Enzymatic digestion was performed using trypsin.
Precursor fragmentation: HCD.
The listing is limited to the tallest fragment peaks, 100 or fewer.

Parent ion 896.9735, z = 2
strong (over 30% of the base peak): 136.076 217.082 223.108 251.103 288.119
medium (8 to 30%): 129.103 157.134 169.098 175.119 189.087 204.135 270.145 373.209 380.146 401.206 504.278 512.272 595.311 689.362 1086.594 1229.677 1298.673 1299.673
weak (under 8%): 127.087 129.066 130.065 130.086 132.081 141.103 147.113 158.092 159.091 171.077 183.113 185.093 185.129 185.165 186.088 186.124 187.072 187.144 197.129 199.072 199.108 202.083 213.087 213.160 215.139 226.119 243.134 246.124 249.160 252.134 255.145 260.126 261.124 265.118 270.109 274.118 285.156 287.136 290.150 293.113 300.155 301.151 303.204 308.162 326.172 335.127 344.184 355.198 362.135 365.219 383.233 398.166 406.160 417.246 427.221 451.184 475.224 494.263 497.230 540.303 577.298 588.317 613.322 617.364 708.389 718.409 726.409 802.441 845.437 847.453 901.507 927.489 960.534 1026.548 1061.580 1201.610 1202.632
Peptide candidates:
- TDAIYPATLETISNVGK: 99%
Mods: none
Formula: C79H129N19O28
Mass error: +3.9 ppm
Share of listed intensity explained: 48%
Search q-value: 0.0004
Measured neutral mass: 1791.932 Da
Fragment ions: y1 = 147.11, y2 = 204.14, y3 = 303.20, y4 = 417.25, y5 = 504.28, y6 = 617.36, y7 = 718.41, y8 = 847.45, y9 = 960.53, y10 = 1061.58, y12 = 1229.68, b2 = 217.08, b3 = 288.12, b4 = 401.21, y1-18 = 129.10, y1-17 = 130.09, y2-18 = 186.12, b2-18 = 199.07, b3-18 = 270.11, a2 = 189.09, a3 = 260.13, a4 = 373.21, internal-PAT-18 = 252.13, internal-PAT = 270.15, internal-DAI = 300.16, internal-SNV = 301.15, internal-TLE-18 = 326.17, internal-TLE = 344.18, internal-PATLE = 512.27, internal-PATLET = 613.32, imm. Y = 136.08